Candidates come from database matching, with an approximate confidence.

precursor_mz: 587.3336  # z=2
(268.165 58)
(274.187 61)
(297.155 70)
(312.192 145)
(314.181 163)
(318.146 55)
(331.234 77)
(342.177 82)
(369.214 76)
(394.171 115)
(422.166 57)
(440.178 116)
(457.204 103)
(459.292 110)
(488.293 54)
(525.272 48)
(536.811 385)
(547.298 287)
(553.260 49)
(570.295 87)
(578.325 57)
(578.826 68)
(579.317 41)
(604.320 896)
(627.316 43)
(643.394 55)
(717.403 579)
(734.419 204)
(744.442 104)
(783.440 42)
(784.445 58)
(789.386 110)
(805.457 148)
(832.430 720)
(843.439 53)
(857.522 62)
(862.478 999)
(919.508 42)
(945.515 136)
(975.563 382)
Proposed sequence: TPIGAFQGALAK, probability 99%
PTMs: none
Molecular formula: C54H88N14O15
Monoisotopic mass: 1172.6554 Da
Mass error: -2.3 ppm
Backbone bonds with an ion: 7 of 11
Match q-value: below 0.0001
Residues whose order the peaks leave open: F6-Q7, G8-A9, L10-K12
Explained peaks:
| m/z | ion |
|---|---|
| 268.17 | internal PIG |
| 312.19 | b3+ |
| 331.23 | y3+ |
| 369.21 | b4+ |
| 459.29 | y5+ |
| 536.81 | y11++ |
| 578.33 | precursor-H2O++ |
| 578.83 | precursor-NH3++ |
| 734.42 | y7+ |
| 805.46 | y8+ |
| 843.44 | b9+ |
| 862.48 | y9+ |
| 975.56 | y10+ |
Probably co-isolated: GGNLDLGPFQR, charge 2, m/z 587.30; its peaks: b4+ 342.18, b5+ 457.20, y4+ 547.30, y5+ 604.32, y6+ 717.40, y7+ 832.43, y8+ 945.52

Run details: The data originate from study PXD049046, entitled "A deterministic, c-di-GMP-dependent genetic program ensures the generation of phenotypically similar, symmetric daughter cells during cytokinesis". Sample origin: Myxococcus xanthus. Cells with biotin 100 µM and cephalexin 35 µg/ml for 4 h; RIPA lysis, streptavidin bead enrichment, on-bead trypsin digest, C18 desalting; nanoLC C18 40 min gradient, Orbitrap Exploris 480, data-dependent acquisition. The sample: material: cells; treatment: biotin 100 µM and cephalexin 35 µg/ml; time: 4 h; medium: 1% CTT liquid medium; extract: streptavidin enrichment of biotinylated proteins, on-bead tryptic digest. Proteolysis was carried out with trypsin. MS instrument: Orbitrap Exploris 480 | fragmentation: HCD.